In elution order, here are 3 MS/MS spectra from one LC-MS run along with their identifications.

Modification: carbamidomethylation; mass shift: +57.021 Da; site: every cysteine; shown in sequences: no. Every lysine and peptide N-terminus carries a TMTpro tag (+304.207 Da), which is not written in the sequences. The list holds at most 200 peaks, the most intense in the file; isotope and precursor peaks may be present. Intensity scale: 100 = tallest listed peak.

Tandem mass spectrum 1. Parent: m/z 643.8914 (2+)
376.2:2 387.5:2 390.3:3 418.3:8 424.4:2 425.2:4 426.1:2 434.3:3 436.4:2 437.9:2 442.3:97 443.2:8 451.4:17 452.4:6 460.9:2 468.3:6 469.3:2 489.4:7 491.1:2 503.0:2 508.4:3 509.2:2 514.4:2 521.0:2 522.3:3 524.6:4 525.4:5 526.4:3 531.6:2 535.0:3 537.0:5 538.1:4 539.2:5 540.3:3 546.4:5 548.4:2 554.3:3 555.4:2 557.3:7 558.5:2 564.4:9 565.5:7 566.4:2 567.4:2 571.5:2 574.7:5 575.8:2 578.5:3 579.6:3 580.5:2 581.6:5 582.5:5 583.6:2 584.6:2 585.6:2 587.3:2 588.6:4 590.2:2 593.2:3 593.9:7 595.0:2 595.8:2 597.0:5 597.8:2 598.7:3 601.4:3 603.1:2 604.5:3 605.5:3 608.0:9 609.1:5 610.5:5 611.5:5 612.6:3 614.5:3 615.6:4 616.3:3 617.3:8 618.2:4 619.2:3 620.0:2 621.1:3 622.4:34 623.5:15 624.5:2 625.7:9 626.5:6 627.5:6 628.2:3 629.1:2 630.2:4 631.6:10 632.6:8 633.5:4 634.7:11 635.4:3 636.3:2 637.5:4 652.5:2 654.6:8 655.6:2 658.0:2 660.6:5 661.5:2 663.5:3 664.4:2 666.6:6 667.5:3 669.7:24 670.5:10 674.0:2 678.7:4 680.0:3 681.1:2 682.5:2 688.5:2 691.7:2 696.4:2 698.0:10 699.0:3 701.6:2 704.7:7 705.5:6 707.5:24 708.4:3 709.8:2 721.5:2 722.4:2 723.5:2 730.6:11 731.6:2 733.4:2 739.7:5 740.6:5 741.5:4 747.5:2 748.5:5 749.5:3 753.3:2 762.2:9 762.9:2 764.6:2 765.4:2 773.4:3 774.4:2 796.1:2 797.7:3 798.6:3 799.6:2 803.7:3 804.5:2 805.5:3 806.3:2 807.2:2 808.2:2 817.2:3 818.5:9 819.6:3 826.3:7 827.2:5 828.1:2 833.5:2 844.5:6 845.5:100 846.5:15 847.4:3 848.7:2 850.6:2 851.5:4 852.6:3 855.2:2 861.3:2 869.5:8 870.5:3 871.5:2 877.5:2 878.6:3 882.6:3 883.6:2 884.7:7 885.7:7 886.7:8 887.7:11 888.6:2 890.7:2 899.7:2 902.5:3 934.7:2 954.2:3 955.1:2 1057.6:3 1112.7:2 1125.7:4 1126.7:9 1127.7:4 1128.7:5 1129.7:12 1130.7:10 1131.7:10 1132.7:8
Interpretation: IQALN[+0.9840]GPLR
Conf.: very strong, 99%
Next best: nothing close
Elemental formula: C51[13C]7H100N14[15N]2O16
Theoretical neutral mass: 1285.7679 Da
Matched intensity: 26%
Cleavages seen: 6 of 8
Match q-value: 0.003
What each peak is:
  845.5 b5
  442.3 y4
  846.5 b5 iso1
  730.6 b4
  418.3 b1
  443.2 y4 iso1
  869.5 y8
  557.3 y5
  546.4 b2
  902.5 b6
  390.3 a1
  870.5 y8 iso1
  1112.7 b8
  731.6 b4 iso1

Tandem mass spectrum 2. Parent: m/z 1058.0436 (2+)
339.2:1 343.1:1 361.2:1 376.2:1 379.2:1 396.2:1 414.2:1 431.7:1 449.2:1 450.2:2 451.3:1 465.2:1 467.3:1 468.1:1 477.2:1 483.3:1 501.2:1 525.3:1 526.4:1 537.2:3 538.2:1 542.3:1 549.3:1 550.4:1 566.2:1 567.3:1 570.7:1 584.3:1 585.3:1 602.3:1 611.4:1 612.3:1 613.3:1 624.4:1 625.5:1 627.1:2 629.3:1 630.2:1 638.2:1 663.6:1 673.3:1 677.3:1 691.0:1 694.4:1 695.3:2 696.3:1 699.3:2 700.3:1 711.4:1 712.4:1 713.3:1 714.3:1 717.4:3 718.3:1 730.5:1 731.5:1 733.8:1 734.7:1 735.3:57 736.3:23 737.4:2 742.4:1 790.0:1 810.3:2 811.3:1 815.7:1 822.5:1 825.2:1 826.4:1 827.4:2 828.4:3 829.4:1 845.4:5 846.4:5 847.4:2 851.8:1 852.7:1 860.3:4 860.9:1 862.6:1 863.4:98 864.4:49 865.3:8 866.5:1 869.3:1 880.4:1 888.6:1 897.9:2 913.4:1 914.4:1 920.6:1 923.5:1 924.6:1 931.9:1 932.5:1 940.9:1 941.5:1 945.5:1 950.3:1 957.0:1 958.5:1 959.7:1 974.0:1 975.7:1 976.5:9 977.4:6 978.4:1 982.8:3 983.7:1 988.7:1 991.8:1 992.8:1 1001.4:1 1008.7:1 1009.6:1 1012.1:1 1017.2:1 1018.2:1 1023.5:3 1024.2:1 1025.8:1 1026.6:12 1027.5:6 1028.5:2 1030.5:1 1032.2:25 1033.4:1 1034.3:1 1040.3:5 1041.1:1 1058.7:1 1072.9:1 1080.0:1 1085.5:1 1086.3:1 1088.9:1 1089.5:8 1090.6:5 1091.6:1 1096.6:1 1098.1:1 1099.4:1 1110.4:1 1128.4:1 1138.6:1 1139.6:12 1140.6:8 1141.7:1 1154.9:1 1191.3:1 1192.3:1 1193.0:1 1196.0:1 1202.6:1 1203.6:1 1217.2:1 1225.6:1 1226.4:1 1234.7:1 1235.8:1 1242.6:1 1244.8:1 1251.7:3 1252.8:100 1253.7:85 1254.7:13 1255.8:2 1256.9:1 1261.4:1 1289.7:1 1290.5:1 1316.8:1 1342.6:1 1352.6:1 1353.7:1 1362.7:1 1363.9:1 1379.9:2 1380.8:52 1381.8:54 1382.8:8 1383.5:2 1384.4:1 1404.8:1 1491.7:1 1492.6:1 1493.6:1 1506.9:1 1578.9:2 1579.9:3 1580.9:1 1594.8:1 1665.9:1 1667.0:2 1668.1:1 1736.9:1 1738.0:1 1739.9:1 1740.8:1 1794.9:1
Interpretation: ATFSDSLLIQPTSAGSTD
Conf.: very strong, 99%
Next best: nothing close
Elemental formula: C85[13C]7H148N20[15N]2O34
Theoretical neutral mass: 2114.0704 Da
Matched intensity: 77%
Cleavages seen: 5 of 17
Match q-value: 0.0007
Cleavage: one end was not made by the enzyme
What each peak is:
  1252.8 b9
  863.4 y9
  1253.7 b9 iso1
  735.3 y8
  1381.8 b10 iso1
  1380.8 b10
  864.4 y9 iso1
  736.3 y8 iso1
  1026.6 b7
  1139.6 b8
  976.5 y10
  1089.5 y11
  1140.6 b8 iso1
  1027.5 b7 iso1
  977.4 y10 iso1
  1090.6 y11 iso1
  846.4 y9-NH3
  845.4 y9-H2O
  717.4 y8-H2O
  537.2 y6
  1579.9 b12 iso1
  1578.9 b12
  847.4 y9-NH3 iso1
  718.3 y8-H2O iso1
  538.2 y6 iso1

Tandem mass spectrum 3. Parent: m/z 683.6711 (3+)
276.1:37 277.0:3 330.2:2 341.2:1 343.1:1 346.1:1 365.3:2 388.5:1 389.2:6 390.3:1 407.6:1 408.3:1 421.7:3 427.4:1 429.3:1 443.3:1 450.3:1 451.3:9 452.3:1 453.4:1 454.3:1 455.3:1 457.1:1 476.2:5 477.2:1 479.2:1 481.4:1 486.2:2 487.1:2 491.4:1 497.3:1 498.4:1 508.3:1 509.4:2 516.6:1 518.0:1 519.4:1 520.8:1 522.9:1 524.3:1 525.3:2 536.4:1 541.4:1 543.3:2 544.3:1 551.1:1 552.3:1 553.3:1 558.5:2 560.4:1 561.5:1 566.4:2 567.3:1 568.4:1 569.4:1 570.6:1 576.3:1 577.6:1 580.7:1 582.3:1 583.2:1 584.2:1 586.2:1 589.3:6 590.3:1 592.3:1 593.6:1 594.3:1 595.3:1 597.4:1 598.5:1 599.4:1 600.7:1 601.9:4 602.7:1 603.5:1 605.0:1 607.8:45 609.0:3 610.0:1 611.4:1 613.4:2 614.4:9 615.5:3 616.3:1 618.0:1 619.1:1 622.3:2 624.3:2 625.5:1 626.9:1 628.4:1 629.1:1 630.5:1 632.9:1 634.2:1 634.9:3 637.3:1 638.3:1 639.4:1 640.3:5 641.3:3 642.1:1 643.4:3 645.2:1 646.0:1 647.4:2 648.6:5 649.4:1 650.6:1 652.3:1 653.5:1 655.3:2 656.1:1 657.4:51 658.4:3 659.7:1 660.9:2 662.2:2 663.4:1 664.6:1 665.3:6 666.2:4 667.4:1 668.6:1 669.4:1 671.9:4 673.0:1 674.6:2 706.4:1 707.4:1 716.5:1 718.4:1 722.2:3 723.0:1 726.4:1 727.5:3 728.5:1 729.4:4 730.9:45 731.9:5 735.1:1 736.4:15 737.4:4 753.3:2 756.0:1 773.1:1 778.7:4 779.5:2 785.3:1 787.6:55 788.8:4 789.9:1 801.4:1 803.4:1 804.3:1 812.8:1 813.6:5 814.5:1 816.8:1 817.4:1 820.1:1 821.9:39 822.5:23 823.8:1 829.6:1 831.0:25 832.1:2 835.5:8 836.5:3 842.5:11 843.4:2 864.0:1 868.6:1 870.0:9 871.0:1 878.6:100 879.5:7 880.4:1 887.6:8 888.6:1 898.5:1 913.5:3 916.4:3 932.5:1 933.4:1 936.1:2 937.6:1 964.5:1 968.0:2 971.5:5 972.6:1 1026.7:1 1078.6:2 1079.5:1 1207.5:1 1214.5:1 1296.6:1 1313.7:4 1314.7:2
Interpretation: GM[+15.9949]YGIENEVFLSLPC
Conf.: strong, 90%
Next best: nothing close
Elemental formula: C85[13C]7H142N18[15N]2O28S2
Theoretical neutral mass: 2047.9919 Da
Matched intensity: 63%
Cleavages seen: 10 of 14
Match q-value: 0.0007
Cleavage: one end was not made by the enzyme
What each peak is:
  878.6 b13-H2O^2
  787.6 b11^2
  657.4 b9^2
  607.8 b8^2
  730.9 b10^2
  821.9 b12-H2O^2
  276.1 y2
  831.0 b12^2
  736.4 y6
  842.5 b5
  835.5 y7
  887.6 b13^2
  589.3 y5
  389.2 y3
  971.5 b6
  476.2 y4
  729.4 b4
  1313.7 b9
  737.4 y6 iso1
  836.5 y7 iso1
  1078.6 y9
  543.3 b7^2
  1314.7 b9 iso1
  843.4 b5 iso1
  972.6 b6 iso1
  590.3 y5 iso1
  477.2 y4 iso1
  390.3 y3 iso1
  1079.5 y9 iso1

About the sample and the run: Origin (species): Homo sapiens. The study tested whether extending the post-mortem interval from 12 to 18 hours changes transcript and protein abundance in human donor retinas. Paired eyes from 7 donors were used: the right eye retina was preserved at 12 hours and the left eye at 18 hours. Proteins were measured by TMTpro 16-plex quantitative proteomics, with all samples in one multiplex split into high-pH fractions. Recorded for this sample: material: retina (macular punch inferior to fovea); mixed in multiplex: post-mortem interval 12 h and 18 h, 7 donors; fraction: high pH fraction 26% acetonitrile. Cleaved with trypsin. The instrument in this experiment was Orbitrap Eclipse; ions were fragmented by CID. Expect fragment mass errors of up to 0.5 m/z.